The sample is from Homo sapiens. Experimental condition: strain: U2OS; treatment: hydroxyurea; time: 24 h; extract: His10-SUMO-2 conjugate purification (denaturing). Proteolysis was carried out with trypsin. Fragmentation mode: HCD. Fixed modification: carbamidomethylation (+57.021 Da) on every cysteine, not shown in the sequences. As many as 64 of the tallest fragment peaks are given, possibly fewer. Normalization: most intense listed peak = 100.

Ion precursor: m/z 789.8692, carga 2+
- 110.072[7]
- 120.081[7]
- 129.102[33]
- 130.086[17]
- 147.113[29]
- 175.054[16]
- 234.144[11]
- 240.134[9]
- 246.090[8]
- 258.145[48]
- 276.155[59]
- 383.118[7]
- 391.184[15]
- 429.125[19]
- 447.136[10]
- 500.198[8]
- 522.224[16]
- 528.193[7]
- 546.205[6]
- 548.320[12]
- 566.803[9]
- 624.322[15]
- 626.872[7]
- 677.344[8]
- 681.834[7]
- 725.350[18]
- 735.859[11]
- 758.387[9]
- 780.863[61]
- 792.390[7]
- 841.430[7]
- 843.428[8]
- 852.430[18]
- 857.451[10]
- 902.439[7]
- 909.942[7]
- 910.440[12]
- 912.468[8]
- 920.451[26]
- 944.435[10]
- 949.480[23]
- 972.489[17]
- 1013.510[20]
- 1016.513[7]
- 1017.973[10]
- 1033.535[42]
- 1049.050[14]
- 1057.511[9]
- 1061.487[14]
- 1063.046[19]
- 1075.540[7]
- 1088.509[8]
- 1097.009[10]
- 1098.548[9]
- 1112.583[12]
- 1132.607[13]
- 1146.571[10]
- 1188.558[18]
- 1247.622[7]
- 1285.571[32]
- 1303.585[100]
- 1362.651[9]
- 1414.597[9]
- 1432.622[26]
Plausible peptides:
  ESDDVLERIMDEK 0.99
Mods: none
Mass error: -0.3 ppm
Matched intensity: 64%
Source protein: Transcription initiation factor TFIID subunit 5 (TAF5, Q15542)
Protein positions: 519-531
Residues whose order the peaks leave open: E7-R8
Annotated peaks:
| m/z | ion |
|---|---|
| 147.113 | y1 |
| 276.155 | y2 |
| 391.184 | y3 |
| 522.224 | y4 |
| 920.451 | y7 |
| 1033.535 | y8 |
| 1132.607 | y9 |
| 566.803 | y9++ |
| 1247.622 | y10 |
| 624.322 | y10++ |
| 1362.651 | y11 |
| 681.834 | y11++ |
| 725.350 | y12++ |
| 447.136 | b4 |
| 546.205 | b5 |
| 944.435 | b8 |
| 1057.511 | b9 |
| 1188.558 | b10 |
| 1303.585 | b11 |
| 1432.622 | b12 |
| 129.102 | y1-H2O |
| 130.086 | y1-NH3 |
| 258.145 | y2-H2O |
| 902.439 | y7-H2O |
| 1016.513 | y8-NH3 |
| 429.125 | b4-H2O |
| 528.193 | b5-H2O |
| 1285.571 | b11-H2O |
| 780.863 | prec-H2O++ |